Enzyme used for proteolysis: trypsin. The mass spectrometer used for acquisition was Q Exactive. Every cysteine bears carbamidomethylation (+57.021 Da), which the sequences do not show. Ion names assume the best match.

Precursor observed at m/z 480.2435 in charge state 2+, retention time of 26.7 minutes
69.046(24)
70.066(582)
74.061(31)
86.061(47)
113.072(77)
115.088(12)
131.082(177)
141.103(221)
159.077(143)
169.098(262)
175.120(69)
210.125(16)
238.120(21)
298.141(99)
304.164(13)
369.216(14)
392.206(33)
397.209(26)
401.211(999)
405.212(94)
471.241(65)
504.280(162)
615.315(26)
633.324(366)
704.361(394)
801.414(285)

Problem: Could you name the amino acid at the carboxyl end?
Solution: R, that is, arginine.

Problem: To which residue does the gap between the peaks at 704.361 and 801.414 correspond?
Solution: Taking the difference yields 97.053, in agreement with proline (P), residue mass 97.053.

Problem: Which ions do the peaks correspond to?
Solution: 70.066 is imm P, 74.061 is imm T, 131.082 is a2, 141.103 is internal-PA-28, 159.077 is b2, 169.098 is internal-PA, 175.120 is y1, 238.120 is b3-18, 298.141 is internal-PAE, 304.164 is y2, 392.206 is y7-18^2, 397.209 is internal-PAEV, 401.211 is y7^2, 405.212 is y3, 471.241 is prec-18^2, 504.280 is y4, 615.315 is y5-18, 633.324 is y5, 704.361 is y6, 801.414 is y7

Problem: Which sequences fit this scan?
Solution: GTPAEVTER
ID confidence: 99%

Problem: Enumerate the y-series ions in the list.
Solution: y1, y2, y3, y4, y5, y6 and y7.

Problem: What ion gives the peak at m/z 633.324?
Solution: The peak at m/z 633.324 is assigned to y5, which represents the last 5 residues (EVTER), charge 1+.